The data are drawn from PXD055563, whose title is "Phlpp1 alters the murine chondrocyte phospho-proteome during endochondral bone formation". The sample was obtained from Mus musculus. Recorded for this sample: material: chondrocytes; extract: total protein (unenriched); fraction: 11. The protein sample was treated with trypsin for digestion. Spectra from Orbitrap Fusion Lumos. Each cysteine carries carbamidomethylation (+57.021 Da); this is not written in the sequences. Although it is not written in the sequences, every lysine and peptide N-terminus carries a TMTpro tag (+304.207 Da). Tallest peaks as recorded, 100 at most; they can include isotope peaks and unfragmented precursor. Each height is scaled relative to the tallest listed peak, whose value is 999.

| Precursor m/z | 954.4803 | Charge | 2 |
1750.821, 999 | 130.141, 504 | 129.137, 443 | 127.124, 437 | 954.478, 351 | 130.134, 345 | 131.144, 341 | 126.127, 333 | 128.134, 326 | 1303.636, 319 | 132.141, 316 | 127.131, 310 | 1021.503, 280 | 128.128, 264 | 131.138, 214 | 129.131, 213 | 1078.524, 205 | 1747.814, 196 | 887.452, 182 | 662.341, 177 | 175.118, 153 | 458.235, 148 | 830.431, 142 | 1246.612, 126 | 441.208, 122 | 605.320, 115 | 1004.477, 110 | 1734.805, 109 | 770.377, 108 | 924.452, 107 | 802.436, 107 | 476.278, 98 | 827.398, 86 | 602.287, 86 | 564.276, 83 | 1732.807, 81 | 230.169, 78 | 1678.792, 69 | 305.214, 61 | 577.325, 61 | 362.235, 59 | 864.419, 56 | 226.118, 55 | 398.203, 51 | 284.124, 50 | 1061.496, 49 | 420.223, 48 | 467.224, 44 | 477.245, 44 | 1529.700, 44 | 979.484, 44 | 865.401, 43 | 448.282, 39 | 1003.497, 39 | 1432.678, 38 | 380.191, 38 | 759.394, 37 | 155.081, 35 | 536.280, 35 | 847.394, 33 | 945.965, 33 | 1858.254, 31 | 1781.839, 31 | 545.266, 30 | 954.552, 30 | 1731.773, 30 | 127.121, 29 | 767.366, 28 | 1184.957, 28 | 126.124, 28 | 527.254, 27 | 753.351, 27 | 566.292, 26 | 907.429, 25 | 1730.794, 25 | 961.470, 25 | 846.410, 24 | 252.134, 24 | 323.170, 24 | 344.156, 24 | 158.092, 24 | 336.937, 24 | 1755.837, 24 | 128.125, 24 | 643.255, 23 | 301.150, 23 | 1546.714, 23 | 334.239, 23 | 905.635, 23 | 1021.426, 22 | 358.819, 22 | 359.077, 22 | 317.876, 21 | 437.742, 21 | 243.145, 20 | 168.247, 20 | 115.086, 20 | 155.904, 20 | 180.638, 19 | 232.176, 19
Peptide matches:
  GNEGPAGPPGPAGSPGER [near certain]
Mods: only the fixed ones
Monoisotopic mass: 1906.9458 Da
Matched intensity: 77%
Species: Mus musculus
Order not fixed by the main ion series: P11-A12, P15-E17
Explained peaks:
ion	m/z
y1	175.118
y4	458.235
y5	545.266
y6	602.287
y8	770.377
y9	827.398
y10	924.452
y11	1021.503
y12	1078.524
y14	1246.612
y15	1303.636
y16	1432.678
y17	1546.714
b1	362.235
b2	476.278
b3	605.320
b4	662.341
b5	759.394
b6	830.431
b7	887.452
y1-NH3	158.092
y3-NH3	344.156
y4-NH3	441.208
y5-H2O	527.254
y8-NH3	753.351
y10-NH3	907.429
y11-H2O	1003.497
y11-NH3	1004.477
y12-NH3	1061.496
y17-NH3	1529.700
a1	334.239
a2	448.282
a3	577.325
a6	802.436
parent-NH3++	945.965
parent++	954.478
int(GP)	155.081
int(GPA)	226.118
int(GPP)	252.134
int(EGP)	284.124
int(PAGP)	323.170
int(PGPAG)	380.191
int(PAGPP)	420.223
int(PGPAGS)	467.224
int(PAGPPG)	477.245
tag ion	305.214
reporter ion	126.124
reporter ion	126.127
reporter ion	127.121
reporter ion	127.124
reporter ion	127.131
reporter ion	128.125
reporter ion	128.128
reporter ion	128.134
reporter ion	129.131
reporter ion	129.137
reporter ion	130.134
reporter ion	130.141
reporter ion	131.138
reporter ion	131.144
reporter ion	132.141